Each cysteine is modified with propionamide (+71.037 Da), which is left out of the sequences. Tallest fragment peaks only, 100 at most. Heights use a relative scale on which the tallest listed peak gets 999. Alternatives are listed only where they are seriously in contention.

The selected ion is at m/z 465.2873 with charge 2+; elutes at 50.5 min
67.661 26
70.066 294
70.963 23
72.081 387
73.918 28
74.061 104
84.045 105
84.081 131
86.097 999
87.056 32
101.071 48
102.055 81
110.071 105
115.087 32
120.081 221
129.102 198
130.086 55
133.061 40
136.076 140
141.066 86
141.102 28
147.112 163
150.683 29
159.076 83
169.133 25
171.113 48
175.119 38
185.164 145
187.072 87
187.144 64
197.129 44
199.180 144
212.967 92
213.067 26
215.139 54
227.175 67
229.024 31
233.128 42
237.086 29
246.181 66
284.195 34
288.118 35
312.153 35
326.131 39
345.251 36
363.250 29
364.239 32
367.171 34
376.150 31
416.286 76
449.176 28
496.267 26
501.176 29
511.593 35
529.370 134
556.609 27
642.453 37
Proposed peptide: ADTLLAVVK
Est. probability: 99%
Alternatives: none found
Measured neutral mass: 928.560 Da
Peak identities:
  147.112 y1
  246.181 y2
  345.251 y3
  416.286 y4
  529.370 y5
  642.453 y6
  187.072 b2
  288.118 b3
  129.102 y1-H2O
  130.086 y1-NH3
  363.250 y7-H2O^2
  159.076 a2
  171.113 internal AV
  187.144 internal TL-CO
  197.129 internal TL-H2O
  199.180 internal LL-CO
  215.139 internal TL
  227.175 internal LL
  284.195 internal LAV
  72.081 imm V
  74.061 imm T
  84.081 imm K-NH3
  86.097 imm L/I

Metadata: The sample was prepared from Bos taurus. The sample: strain: German Holstein; material: kidney cortex and medulla; medium: total mixed ration, 15% crude protein. Proteins were proteolysed with trypsin. The experiment used Q Exactive HF as its mass spectrometer.